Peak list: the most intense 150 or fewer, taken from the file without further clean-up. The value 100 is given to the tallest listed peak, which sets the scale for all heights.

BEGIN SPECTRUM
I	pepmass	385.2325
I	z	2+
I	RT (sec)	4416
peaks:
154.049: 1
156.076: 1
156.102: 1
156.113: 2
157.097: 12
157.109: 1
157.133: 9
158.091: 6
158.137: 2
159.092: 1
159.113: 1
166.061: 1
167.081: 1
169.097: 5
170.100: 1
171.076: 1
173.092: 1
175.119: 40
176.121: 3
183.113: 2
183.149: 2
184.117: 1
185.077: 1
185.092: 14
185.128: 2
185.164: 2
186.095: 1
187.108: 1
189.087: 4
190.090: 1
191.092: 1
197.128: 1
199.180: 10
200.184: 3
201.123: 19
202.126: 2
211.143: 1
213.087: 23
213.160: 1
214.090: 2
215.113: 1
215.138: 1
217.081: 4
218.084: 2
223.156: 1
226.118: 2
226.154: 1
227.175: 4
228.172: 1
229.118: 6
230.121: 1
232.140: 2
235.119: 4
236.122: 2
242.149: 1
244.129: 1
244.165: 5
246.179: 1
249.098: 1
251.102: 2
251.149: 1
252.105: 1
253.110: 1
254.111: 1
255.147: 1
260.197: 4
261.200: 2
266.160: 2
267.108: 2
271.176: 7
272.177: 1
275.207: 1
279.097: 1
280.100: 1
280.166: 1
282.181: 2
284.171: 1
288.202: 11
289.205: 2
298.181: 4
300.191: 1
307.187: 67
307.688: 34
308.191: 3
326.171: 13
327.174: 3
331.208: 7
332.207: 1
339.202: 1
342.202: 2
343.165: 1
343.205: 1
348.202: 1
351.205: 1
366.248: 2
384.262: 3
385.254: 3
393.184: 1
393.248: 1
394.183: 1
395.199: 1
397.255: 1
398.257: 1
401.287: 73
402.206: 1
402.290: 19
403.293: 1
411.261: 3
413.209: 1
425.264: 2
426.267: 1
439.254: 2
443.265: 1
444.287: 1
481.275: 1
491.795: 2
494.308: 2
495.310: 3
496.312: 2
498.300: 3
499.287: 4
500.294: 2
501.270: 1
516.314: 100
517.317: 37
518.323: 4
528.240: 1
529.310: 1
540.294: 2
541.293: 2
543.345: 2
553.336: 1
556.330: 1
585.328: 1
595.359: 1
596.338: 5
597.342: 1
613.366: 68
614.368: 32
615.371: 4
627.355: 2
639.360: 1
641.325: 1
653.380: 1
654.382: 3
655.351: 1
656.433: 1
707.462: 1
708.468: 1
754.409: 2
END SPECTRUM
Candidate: GVPDLLR - 0.99
PTMs: none
Elemental formula: C34H60N10O10
Calculated mass: 768.4494 Da
Precursor mass error: +1.4 ppm
Explained intensity: 76%
Cleavages seen: 5 of 6
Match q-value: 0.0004
Stretches of unproven order: G1-V2
Fragment matches: 516.314 (y4), 401.287 (y3), 613.366 (y5), 307.187 (y5^2), 175.119 (y1), 517.317 (y4 13C), 307.688 (y5^2 13C), 614.368 (y5 13C), 213.087 (int PD), 402.290 (y3 13C), 185.092 (int PD-CO), 157.097 (b2), 288.202 (y2), 199.180 (int LL-CO), 271.176 (y2-NH3), 158.091 (y1-NH3), 596.338 (y5-NH3), 518.323 (y4 13C2), 499.287 (y4-NH3), 298.181 (y5-H2O^2), 227.175 (int LL), 615.371 (y5 13C2), 308.191 (y5^2 13C2), 176.121 (y1 13C), 498.300 (y4-H2O), 200.184 (int LL-CO 13C), 214.090 (int PD 13C), 289.205 (y2 13C), 439.254 (int PDLL), 500.294 (y4-NH3 13C), 342.202 (int DLL), 272.177 (y2-NH3 13C), 157.109 (y1-H2O), 595.359 (y5-H2O), 597.342 (y5-NH3 13C), 226.154 (a3), 403.293 (y3 13C2), 343.205 (int DLL 13C), 186.095 (int PD-CO 13C), 197.128 (int VP)
Likely also present: DLPALIDEHK/3 at m/z 384.21, with 229.118 (b2), 284.171 (y2), 326.171 (b3), 528.240 (y4), 641.325 (y5), 754.409 (y6)

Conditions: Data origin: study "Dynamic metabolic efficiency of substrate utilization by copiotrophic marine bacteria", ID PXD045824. Species in the dataset: Alteromonas macleodii and Ruegeria pomeroyi DSS-3. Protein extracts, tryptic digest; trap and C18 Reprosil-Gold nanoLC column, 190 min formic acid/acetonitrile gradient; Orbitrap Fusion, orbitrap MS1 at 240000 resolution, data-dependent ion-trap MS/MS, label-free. Conditions of this sample: strain: DSS-3; material: cells; medium: glucose + acetate. The protein sample was treated with trypsin for digestion. MS instrument: Orbitrap Fusion.